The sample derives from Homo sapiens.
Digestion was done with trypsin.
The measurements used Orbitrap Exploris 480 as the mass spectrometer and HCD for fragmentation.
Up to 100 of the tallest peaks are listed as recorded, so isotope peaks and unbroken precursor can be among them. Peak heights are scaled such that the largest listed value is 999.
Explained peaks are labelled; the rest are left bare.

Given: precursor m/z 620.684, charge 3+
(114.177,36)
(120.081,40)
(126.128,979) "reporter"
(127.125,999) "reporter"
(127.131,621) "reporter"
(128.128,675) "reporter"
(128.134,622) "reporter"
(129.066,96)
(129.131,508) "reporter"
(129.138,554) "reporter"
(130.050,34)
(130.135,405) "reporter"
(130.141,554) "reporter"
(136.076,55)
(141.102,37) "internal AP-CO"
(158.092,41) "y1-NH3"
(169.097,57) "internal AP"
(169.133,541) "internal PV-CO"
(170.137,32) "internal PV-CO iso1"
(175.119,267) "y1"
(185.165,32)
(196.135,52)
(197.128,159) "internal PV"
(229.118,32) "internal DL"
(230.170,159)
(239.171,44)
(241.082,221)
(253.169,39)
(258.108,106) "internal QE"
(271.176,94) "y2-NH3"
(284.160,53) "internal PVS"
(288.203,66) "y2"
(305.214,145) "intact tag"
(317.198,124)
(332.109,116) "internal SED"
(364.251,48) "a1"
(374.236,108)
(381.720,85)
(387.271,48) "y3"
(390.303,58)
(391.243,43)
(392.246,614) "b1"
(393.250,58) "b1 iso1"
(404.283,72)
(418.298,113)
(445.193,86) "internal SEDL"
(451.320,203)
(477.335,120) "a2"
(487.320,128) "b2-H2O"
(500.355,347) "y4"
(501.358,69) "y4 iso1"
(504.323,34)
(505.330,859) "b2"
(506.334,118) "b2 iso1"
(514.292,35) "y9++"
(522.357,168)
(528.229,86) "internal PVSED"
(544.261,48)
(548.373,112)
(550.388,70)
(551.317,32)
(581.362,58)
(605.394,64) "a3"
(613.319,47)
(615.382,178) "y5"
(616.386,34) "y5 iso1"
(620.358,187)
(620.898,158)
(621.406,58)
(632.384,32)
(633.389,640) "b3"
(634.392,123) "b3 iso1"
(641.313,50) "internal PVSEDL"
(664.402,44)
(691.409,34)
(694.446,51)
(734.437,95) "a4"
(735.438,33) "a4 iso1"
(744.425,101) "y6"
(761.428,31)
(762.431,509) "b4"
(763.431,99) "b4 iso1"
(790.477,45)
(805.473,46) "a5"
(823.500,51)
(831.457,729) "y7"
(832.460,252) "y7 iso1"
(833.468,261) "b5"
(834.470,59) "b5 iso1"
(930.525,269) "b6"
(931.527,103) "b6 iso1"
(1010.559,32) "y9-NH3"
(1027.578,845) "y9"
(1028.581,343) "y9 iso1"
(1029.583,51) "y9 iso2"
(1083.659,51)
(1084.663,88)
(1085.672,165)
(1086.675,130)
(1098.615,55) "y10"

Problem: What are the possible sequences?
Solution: [TMTpro]-SIQEAPVSEDLVIR
ID confidence: 0.99
Alternative assignments: n/a

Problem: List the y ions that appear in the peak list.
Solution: y1, y2, y3, y4, y5, y6, y7, y9 and y10.

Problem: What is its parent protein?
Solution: Torsin-1A-interacting protein 1 (TOR1AIP1, Q5JTV8), residues 179 to 192.

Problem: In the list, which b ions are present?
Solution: b1, b2, b3, b4, b5 and b6.